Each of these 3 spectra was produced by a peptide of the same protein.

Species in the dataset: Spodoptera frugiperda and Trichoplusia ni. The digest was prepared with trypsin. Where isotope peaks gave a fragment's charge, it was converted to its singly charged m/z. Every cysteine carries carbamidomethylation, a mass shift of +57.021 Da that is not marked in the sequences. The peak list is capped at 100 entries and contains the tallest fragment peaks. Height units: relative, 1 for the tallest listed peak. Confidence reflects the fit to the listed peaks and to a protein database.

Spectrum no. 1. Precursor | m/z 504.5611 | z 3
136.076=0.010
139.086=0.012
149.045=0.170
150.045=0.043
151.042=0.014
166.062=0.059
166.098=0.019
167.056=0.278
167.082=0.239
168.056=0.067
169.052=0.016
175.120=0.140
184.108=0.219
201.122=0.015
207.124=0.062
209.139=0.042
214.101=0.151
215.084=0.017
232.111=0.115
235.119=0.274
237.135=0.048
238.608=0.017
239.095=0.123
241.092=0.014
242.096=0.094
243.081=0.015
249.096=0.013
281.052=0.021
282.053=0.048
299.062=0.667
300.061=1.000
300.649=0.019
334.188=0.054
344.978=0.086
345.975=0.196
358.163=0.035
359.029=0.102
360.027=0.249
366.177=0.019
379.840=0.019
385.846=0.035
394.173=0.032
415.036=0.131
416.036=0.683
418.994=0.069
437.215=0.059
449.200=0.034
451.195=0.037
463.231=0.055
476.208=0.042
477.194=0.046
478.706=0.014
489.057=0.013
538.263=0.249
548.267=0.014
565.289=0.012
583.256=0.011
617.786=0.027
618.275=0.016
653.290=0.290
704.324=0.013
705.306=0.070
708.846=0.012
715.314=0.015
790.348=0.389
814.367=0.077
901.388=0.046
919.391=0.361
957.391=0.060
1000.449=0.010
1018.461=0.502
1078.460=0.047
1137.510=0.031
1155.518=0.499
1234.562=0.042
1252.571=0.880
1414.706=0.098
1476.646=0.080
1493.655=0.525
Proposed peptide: QMPHVEHDTFDR
Estimated probability: 0.99
Ion assignments: 1252.571 y10+, 1018.461 y8+, 1155.518 y9+, 790.348 y6+, 919.391 y7+, 653.290 y5+, 538.263 y4+, 175.120 y1+, 232.111 a2+, 242.096 b2-H2O+, 705.306 b6-NH3+, 957.391 b8-NH3+, 437.215 y3+, 463.231 internal-PHVE, 334.188 internal-PHV, 477.194 b4-NH3+, 901.388 y7-H2O+, 476.208 b4-H2O+, 1234.562 y10-H2O+, 451.195 y7-H2O++, 385.846 y9+++, 1137.510 y9-H2O+, 617.786 y10-H2O++, 366.177 internal-HVE, 238.608 b4-H2O++, 618.275 y10-NH3++, 243.081 b2-NH3+, 715.314 internal-PHVEHD, 478.706 b8-H2O++, 704.324 b6-H2O+, 1000.449 y8-H2O+

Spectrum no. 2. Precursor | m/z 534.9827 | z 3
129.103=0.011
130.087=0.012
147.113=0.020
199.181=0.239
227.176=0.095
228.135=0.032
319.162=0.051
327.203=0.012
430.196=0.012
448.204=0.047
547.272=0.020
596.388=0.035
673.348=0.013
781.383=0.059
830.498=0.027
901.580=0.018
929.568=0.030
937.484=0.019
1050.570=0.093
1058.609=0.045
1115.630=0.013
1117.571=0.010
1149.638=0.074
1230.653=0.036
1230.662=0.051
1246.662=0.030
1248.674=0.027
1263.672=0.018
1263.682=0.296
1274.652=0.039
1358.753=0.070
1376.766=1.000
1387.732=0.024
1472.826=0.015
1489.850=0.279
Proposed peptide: IILNVLRPHVEGDK
Estimated probability: 0.99
Ion assignments: 1376.766 y12+, 1263.682 y11+, 1489.850 y13+, 199.181 a2+, 227.176 b2+, 1050.570 y9+, 1149.638 y10+, 1358.753 y12-H2O+, 781.383 y7+, 319.162 y3+, 448.204 y4+, 228.135 internal-LN, 1246.662 y11-NH3+, 547.272 y5+, 147.113 y1+, 937.484 y8+, 1472.826 y13-NH3+, 130.087 y1-NH3+, 327.203 internal-LNV, 430.196 y4-H2O+, 129.103 y1-H2O+

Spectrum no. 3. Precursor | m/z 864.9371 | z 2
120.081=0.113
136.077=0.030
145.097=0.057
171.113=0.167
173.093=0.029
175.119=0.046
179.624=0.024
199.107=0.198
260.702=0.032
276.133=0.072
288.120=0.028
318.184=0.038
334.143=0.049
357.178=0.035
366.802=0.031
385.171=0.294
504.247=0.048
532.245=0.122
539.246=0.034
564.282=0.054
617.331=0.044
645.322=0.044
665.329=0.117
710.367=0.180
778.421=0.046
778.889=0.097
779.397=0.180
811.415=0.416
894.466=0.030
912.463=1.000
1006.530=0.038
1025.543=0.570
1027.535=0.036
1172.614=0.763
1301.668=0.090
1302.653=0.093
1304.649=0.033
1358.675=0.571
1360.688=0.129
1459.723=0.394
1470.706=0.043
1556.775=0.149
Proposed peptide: TAPTGEFLTTGSFMIR
Estimated probability: 0.99
Ion assignments: 912.463 y8+, 1172.614 y10+, 1358.675 y12+, 1025.543 y9+, 811.415 y7+, 1459.723 y13+, 385.171 internal-PTGE, 199.107 internal-PT, 710.367 y6+, 779.397 y14++ M+1, 171.113 internal-PT-CO, 1556.775 y14+, 120.081 Imm-F, 778.889 y14++, 1301.668 y11+, 145.097 a2+, 175.119 y1+, 645.322 internal-PTGEFL, 539.246 b6-H2O+, 173.093 b2+, 288.120 internal-TGE

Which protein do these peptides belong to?
Nuclear export mediator factor NEMF (LOC113504953, A0A7E5WRL0, Trichoplusia ni).

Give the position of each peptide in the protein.
IILNVLRPHVEGDK (129-142), QMPHVEHDTFDR (283-294), TAPTGEFLTTGSFMIR (588-603).

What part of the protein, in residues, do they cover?
Sequence coverage is 4% (42 of 1022 residues).